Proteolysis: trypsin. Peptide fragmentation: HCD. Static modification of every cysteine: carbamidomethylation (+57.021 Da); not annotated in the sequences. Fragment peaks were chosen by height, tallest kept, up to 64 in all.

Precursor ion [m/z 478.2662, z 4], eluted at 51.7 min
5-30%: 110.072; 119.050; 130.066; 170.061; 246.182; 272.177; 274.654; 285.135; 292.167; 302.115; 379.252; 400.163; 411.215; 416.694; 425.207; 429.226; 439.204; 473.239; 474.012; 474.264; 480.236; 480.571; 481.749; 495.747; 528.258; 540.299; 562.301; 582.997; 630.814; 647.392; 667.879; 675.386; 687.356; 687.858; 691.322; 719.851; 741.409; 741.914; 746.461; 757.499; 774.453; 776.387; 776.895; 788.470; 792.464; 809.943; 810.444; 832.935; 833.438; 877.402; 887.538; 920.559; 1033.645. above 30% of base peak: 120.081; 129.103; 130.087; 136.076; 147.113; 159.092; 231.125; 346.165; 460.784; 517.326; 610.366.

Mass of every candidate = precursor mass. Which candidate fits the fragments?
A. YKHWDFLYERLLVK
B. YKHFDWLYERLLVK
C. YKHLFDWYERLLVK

Best fit: B
In terms of matched b and y ions, the counts are 21 for A, 25 for B and 17 for C.

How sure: secure
Marked peaks: 110.07 = immonium H, 120.08 = immonium F, 129.10 = y1-H2O, 130.09 = y1-NH3, 136.08 = immonium Y, 147.11 = y1, 159.09 = immonium W, 246.18 = y2, 285.14 = HF internal, 292.17 = b2, 302.12 = DW internal, 346.17 = b5 2+, 379.25 = y6 2+, 400.16 = HFD internal, 411.22 = b3-H2O, 429.23 = b3, 439.20 = b6 2+, 460.78 = y7 2+, 474.01 = parent-NH3 4+, 474.26 = parent-NH3 4+ iso1, 480.24 = b10 3+, 480.57 = b10 3+ iso1, 495.75 = b7 2+, 517.33 = y8 2+, 528.26 = KHFD internal, 540.30 = y12 3+, 562.30 = LYER internal, 583.00 = y13 3+, 610.37 = y9 2+, 667.88 = y10 2+, 691.32 = b5, 719.85 = b10 2+, 741.41 = y11 2+, 741.91 = y11 2+ iso1, 757.50 = y6, 776.39 = b11 2+, 776.90 = b11 2+ iso1, 809.94 = y12 2+, 810.44 = y12 2+ iso1, 832.94 = b12 2+, 833.44 = b12 2+ iso1, 877.40 = b6, 920.56 = y7, 1033.65 = y8